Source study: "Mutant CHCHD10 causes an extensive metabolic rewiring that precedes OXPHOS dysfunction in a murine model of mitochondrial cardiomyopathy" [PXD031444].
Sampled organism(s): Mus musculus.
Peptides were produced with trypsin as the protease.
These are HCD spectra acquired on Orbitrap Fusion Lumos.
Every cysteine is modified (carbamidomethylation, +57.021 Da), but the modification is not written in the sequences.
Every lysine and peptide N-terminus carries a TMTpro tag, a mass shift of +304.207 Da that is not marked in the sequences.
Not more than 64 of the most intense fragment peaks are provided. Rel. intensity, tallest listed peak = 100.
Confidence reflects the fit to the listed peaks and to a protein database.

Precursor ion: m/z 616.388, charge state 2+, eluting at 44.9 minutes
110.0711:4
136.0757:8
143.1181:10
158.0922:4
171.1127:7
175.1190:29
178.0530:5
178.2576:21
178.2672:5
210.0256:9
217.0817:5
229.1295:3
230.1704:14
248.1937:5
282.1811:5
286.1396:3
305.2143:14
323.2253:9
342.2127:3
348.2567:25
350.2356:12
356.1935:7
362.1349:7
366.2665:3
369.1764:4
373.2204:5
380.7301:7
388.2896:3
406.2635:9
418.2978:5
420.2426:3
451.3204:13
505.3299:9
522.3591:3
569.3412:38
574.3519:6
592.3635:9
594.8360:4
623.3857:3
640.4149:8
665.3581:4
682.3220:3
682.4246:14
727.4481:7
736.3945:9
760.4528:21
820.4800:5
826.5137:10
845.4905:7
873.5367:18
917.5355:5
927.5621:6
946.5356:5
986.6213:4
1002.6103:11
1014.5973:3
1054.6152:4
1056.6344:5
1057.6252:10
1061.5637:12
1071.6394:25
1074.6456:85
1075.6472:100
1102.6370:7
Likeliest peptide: TVSPALIAR
Confidence: 0.99
Not ruled out: -
Mods: only the fixed ones | Explained intensity: 22% | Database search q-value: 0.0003 | Protein: Cullin-associated NEDD8-dissociated protein 1 (Cand1, Q6ZQ38) | Precursor neutral mass: 1230.761 Da | Residues the ladder does not order: P4-A5
Peak identities:
158.0922 → y(1)-NH3
175.1190 → y(1)
229.1295 → y(2)-NH3
305.2143 → whole tag
342.2127 → y(3)-NH3
406.2635 → b(1)
505.3299 → b(2)
574.3519 → b(3)-H2O
592.3635 → b(3)
623.3857 → y(6)-NH3
640.4149 → y(6)
727.4481 → y(7)
760.4528 → b(5)
826.5137 → y(8)
873.5367 → b(6)
986.6213 → b(7)